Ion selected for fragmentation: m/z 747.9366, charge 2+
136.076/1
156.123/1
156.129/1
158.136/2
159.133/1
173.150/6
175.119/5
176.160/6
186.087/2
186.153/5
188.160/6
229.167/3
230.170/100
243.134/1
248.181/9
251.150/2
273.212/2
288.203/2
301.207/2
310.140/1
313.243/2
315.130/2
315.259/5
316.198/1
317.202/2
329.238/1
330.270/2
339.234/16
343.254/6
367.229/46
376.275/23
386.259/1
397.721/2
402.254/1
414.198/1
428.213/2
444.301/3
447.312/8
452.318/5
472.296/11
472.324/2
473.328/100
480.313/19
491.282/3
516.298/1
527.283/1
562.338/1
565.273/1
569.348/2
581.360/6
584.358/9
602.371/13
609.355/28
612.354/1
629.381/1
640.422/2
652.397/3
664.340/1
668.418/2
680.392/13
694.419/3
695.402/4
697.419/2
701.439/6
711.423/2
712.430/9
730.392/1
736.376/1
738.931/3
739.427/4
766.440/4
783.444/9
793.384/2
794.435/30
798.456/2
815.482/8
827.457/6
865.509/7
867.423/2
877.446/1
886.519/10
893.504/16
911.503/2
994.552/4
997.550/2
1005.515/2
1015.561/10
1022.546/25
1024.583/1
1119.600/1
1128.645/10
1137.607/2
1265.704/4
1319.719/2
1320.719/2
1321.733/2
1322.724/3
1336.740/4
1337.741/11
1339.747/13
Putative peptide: (+229.16)-IEPVDQHAK(+229.16)
Confidence in the match: 99%
Molecular formula: C61[13C]8H113N15[15N]2O19
Calculated monoisotopic mass: 1493.8608 Da
Backbone bonds with an ion: 8 of 8
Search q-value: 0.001
From protein: Ubiquinone biosynthesis O-methyltransferase, mitochondrial (Coq3, Q9VIF3)
Location: 152-160
Order taken from the database: none
Fragment ions: tag ion (230.170); a1+ (315.259); b1+ (343.254); y1+ (376.275); a2+ (444.301); y2+ (447.312); b2+ (472.296); b3+ (569.348); a4+ (640.422); b4+ (668.418); y4-H2O+ (694.419); y4-NH3+ (695.402); y4+ (712.430); precursor-H2O++ (738.931); precursor-NH3++ (739.427); b5+ (783.444); y5+ (827.457); b6+ (911.503); b8+ (1119.600)

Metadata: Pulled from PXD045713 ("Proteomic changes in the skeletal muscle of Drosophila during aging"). Taxonomy: Drosophila melanogaster. Experimental condition: run type: fraction series; strain: w1118; material: thorax (skeletal muscle), male; mixed conditions: age 1 week and 8 weeks; fraction: 11. Digest: trypsin. The mass spectrometer used was Orbitrap Fusion, with HCD as the fragmentation method.